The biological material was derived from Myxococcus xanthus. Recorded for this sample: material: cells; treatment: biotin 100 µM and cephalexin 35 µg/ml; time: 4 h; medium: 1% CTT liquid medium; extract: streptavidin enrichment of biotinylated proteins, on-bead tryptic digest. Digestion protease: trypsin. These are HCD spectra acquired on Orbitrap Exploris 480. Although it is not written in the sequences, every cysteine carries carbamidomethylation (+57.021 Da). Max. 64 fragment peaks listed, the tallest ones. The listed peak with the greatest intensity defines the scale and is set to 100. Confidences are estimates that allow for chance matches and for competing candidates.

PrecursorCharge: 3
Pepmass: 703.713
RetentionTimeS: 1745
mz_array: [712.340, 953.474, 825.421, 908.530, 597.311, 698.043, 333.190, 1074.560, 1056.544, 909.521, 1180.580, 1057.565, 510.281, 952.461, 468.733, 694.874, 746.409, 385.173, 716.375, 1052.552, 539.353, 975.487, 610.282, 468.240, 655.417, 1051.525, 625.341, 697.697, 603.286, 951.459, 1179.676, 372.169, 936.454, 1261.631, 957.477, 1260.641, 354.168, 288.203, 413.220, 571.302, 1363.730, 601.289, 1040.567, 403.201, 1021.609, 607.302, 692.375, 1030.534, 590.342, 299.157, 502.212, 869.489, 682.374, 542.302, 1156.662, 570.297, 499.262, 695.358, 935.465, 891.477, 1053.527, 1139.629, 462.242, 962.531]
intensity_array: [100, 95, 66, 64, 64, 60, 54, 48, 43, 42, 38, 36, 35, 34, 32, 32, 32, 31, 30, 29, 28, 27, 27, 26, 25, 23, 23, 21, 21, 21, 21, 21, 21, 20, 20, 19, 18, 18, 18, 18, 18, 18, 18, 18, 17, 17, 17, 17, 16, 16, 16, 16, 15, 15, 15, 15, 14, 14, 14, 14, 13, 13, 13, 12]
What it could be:
  QGWFVKPTLVQLDSPTHR	high
Mods: none; Chemical formula: C97H149N27O26; Monoisotopic mass: 2108.1167 Da; Matched intensity: 48%; Measured neutral mass: 2108.117 Da; Residues the ladder does not order: Q1-G2, F4-K6, P7-L9, T16-R18
Assignments:
  299.16 y5++
  372.17 b3+
  413.22 y3+
  468.24 y8-H2O++
  468.73 y8-NH3++
  502.21 b4-NH3+
  510.28 y4+
  597.31 y5+
  601.29 b5-NH3+
  625.34 y11-NH3++
  682.37 y12++
  697.70 prec-H2O+++
  698.04 prec-NH3+++
  712.34 y6+
  746.41 b6+
  825.42 y7+
  869.49 y15++
  935.47 y8-H2O+
  936.45 y8-NH3+
  953.47 y8+
  962.53 y16++
  1040.57 b9-NH3+
  1052.55 y9+
  1057.57 b9+
  1139.63 b10-NH3+
  1156.66 b10+
  1363.73 y12+